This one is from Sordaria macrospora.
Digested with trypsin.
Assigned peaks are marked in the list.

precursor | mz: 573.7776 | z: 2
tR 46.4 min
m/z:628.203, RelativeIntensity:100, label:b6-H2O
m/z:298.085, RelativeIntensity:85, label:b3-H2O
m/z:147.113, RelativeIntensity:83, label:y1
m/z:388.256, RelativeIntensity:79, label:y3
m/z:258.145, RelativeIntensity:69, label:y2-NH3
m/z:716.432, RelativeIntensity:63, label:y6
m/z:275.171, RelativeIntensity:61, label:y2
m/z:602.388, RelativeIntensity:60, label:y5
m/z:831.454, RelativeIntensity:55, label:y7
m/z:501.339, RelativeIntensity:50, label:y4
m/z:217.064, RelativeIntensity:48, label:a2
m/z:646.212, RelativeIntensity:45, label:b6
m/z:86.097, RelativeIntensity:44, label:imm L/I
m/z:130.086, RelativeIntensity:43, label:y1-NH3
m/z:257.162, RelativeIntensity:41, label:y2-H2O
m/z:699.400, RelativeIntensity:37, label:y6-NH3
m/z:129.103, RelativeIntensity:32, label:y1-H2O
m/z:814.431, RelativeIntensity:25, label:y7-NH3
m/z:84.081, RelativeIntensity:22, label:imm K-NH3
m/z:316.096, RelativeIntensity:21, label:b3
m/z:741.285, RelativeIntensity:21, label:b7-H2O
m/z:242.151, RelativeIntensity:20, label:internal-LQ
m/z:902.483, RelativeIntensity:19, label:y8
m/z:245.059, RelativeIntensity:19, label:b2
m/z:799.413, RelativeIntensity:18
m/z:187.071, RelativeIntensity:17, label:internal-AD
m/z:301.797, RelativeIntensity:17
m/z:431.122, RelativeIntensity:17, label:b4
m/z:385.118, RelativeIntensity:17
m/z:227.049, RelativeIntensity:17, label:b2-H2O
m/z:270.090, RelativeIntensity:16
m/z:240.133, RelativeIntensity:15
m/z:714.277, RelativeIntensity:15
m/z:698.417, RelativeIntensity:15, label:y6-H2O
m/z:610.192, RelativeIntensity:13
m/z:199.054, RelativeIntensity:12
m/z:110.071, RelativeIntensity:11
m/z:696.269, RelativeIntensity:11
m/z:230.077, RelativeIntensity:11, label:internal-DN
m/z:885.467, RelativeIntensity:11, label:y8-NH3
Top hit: C[Pyro-carbamidomethyl]TADNTLLQK (prob. 75%)